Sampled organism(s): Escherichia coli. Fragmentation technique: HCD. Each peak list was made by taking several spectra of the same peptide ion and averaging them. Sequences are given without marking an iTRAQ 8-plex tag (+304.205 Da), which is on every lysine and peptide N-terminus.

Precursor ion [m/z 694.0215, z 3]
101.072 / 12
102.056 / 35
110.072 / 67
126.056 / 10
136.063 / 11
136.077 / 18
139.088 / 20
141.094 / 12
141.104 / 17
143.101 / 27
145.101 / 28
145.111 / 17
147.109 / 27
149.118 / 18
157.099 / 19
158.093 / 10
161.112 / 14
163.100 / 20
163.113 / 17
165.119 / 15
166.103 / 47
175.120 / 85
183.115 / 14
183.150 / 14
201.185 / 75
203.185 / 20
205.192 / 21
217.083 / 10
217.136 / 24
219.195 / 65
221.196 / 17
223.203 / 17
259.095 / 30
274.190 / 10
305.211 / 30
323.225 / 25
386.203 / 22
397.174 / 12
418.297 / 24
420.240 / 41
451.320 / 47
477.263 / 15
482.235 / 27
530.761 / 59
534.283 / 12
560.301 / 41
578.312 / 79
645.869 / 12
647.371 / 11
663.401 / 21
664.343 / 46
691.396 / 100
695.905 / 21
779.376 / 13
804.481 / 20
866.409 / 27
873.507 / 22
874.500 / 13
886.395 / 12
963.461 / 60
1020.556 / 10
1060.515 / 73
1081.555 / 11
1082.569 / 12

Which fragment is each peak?
175.120 y(1) | 664.343 y(5) | 779.376 y(6) | 866.409 y(7) | 963.461 y(8) | 482.235 y(8)^2 | 1060.515 y(9) | 530.761 y(9)^2 | 420.240 b(1) | 477.263 b(2) | 578.312 b(3) | 691.396 b(4) | 804.481 b(5) | 1020.556 b(7) | 158.093 y(1)-17 | 560.301 b(3)-18 | 873.507 b(6)-18 | 663.401 a(4) | 217.083 int. SE | 397.174 int. PPSD | 101.072 Imm-Q | 102.056 Imm-E | 305.211 tag ion | 874.500 b(6)-18 iso1

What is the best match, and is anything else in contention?
DGTLISEPPSDFQVDR
P(correct): 99%

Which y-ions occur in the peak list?
y1, y5, y6, y7, y8 and y9.